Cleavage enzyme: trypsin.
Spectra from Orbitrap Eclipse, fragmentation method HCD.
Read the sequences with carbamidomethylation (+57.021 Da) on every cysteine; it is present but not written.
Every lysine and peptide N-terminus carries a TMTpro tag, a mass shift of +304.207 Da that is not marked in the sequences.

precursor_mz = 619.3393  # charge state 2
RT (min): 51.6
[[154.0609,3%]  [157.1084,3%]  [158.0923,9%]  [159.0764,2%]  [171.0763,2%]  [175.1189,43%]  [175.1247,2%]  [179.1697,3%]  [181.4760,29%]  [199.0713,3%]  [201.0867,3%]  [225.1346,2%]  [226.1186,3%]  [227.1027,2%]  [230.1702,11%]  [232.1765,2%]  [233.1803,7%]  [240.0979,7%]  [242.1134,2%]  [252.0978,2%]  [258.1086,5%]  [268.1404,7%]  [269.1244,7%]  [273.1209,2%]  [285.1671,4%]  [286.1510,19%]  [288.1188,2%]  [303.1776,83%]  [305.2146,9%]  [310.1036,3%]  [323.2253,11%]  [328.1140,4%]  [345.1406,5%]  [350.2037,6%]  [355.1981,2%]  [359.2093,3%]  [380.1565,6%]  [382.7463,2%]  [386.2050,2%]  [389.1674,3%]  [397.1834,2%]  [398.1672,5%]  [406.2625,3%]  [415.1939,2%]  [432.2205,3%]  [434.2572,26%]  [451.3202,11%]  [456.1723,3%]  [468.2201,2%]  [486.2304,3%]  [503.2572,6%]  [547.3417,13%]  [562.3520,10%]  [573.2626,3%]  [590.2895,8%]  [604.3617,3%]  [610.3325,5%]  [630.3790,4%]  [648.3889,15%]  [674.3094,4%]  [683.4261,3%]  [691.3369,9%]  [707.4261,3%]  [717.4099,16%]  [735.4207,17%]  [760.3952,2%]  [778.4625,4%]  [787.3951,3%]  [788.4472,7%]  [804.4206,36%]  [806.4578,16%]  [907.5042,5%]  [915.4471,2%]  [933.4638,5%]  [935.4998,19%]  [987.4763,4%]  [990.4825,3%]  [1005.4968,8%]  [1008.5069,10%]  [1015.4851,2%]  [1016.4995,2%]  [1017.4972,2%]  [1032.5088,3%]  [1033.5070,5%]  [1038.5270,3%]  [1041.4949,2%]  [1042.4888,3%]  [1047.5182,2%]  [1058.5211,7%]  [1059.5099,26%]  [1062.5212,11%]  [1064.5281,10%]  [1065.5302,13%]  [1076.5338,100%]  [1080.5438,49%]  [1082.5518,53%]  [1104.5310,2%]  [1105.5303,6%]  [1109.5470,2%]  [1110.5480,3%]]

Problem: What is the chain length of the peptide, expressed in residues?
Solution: The peptide has 8 residues.

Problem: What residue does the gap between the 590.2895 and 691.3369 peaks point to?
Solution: gap=101.0474; residue=threonine (T); residue mass=101.0477

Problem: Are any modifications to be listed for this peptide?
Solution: No modifications to list.

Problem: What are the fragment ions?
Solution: [(157.1084, "y1-H2O"), (158.0923, "y1-NH3"), (175.1189, "y1"), (285.1671, "y2-H2O"), (286.1510, "y2-NH3"), (288.1188, "int(SAE)"), (303.1776, "y2"), (305.2146, "cleaved tag"), (389.1674, "int(TSAE)"), (406.2625, "a1"), (415.1939, "y3-NH3"), (432.2205, "y3"), (434.2572, "b1"), (486.2304, "y4-NH3"), (503.2572, "y4"), (547.3417, "b2"), (573.2626, "y5-NH3"), (590.2895, "y5"), (610.3325, "precursor-H2O^2+"), (630.3790, "b3-H2O"), (648.3889, "b3"), (674.3094, "y6-NH3"), (691.3369, "y6"), (707.4261, "a4"), (717.4099, "b4-H2O"), (735.4207, "b4"), (778.4625, "a5"), (787.3951, "y7-NH3"), (788.4472, "b5-H2O"), (804.4206, "y7"), (806.4578, "b5"), (907.5042, "a6"), (935.4998, "b6")]

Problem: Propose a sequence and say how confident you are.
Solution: ELTSAEQR
Confidence: near certain, 99%

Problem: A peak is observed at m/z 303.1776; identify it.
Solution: m/z: 303.1776 | Ion: y2 | Description: the last 2 residues (QR), charge 1+